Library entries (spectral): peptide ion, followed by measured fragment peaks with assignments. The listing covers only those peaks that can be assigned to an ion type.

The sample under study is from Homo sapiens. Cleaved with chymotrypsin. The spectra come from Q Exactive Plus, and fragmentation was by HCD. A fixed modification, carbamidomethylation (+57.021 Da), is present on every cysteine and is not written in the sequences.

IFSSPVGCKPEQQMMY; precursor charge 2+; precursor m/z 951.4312
101.071 | 16 [imm(Q)]
104.053 | 36 [imm(M)]
120.081 | 64 [imm(F)]
136.075 | 22 [imm(Y)]
169.133 | 28 [internal PV-CO]
182.080 | 21 [y1+]
185.091 | 7 [internal SP]
197.128 | 20 [internal PV]
227.102 | 10 [internal PE]
233.164 | 100 [a2+]
235.092 | 17 [internal MM-CO]
254.149 | 9 [internal PVG]
257.123 | 9 [internal QQ]
260.105 | 9 [internal QM]
261.159 | 86 [b2+]
263.085 | 27 [internal MM]
284.160 | 9 [internal SPV]
313.121 | 48 [y2+]
330.182 | 26 [b3-H2O+]
346.154 | 7 [internal GCK]
348.191 | 22 [b3+]
355.160 | 16 [internal PEQ]
371.193 | 8 [internal SSPV]
391.145 | 8 [internal QMM]
414.180 | 8 [internal PVGC]
417.212 | 33 [b4-H2O+]
444.161 | 14 [y3+]
483.218 | 11 [internal PEQQ]
542.276 | 33 [internal PVGCK]
613.339 | 7 [b6-H2O+]
614.254 | 17 [internal PEQQM]
665.815 | 7 [b12++]
721.344 | 13 [b13-NH3++]
729.851 | 18 [b13++]
734.321 | 15 [y12++]
745.298 | 7 [internal PEQQMM]
795.366 | 11 [b14++]
926.372 | 19 [y7+]
976.467 | 9 [b9+]
1054.447 | 16 [y8+]
1202.577 | 10 [b11+]
1214.486 | 7 [y9+]
1271.518 | 36 [y10+]
1370.580 | 11 [y11+]
1450.606 | 7 [y12-NH3+]
1458.680 | 14 [b13+]
1467.641 | 53 [y12+]
1641.694 | 21 [y14+]
Confidence: almost certain, 99%

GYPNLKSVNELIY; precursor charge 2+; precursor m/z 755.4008
102.055 | 9 [imm(E)]
136.076 | 76 [imm(Y)]
182.081 | 46 [y1+]
193.097 | 100 [a2+]
221.092 | 20 [b2+]
295.165 | 81 [y2+]
325.186 | 29 [internal PNL]
357.177 | 22 [internal NEL]
430.193 | 11 [internal SVNE]
453.282 | 29 [internal PNLK]
470.258 | 8 [internal NELI]
517.276 | 15 [a5+]
540.312 | 6 [internal PNLKS]
542.773 | 6 [b10-H2O++]
543.270 | 23 [b10-NH3++]
545.271 | 25 [b5+]
551.780 | 23 [b10++]
599.807 | 7 [b11-NH3++]
608.322 | 9 [b11++]
639.385 | 8 [internal PNLKSV]
673.369 | 12 [b6+]
859.462 | 12 [b8+]
965.521 | 6 [y8+]
973.511 | 7 [b9+]
1084.535 | 4 [b10-H2O+]
1085.524 | 12 [b10-NH3+]
1102.550 | 88 [b10+]
1187.636 | 8 [a11+]
1197.624 | 11 [b11-H2O+]
1198.614 | 16 [b11-NH3+]
1215.635 | 72 [b11+]
1289.711 | 8 [y11+]
Confidence: almost certain, 99%

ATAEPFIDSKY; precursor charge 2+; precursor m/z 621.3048
102.055 | 7 [imm(E)]
120.081 | 12 [imm(F)]
136.076 | 8 [imm(Y)]
145.097 | 42 [a2+]
155.081 | 51 [b2-H2O+]
173.092 | 54 [b2+]
182.081 | 10 [y1+]
183.076 | 5 [internal AE-H2O]
199.107 | 2 [internal EP-CO]
201.086 | 36 [internal AE]
201.123 | 3 [internal ID-CO]
209.092 | 2 [internal EP-H2O]
216.134 | 17 [a3+]
217.133 | 14 [internal PF-CO]
226.118 | 83 [b3-H2O+]
227.103 | 2 [internal EP]
229.119 | 2 [internal ID]
244.128 | 15 [b3+]
245.128 | 31 [internal PF]
284.123 | 5 [internal TAE-H2O]
298.139 | 3 [internal AEP]
302.134 | 12 [internal TAE]
310.175 | 11 [y2+]
313.149 | 7 [internal DSK-H2O]
316.150 | 3 [internal IDS]
331.161 | 6 [internal DSK]
345.176 | 13 [a4+]
355.160 | 9 [b4-H2O+]
358.211 | 13 [internal PFI]
373.172 | 13 [b4+]
376.185 | 3 [internal FID]
397.208 | 20 [y3+]
435.223 | 28 [y7++]
444.242 | 3 [internal IDSK]
445.205 | 2 [internal AEPF]
473.239 | 34 [internal PFID]
494.223 | 2 [y4-H2O+]
512.234 | 24 [y4+]
560.269 | 13 [internal PFIDS]
607.304 | 2 [y5-H2O+]
625.319 | 16 [y5+]
688.365 | 32 [internal PFIDSK]
772.386 | 9 [y6+]
851.429 | 6 [y7-H2O+]
869.438 | 100 [y7+]
980.468 | 9 [y8-H2O+]
998.487 | 7 [y8+]
1069.518 | 16 [y9+]
1170.558 | 2 [y10+]
Confidence: almost certain, 99%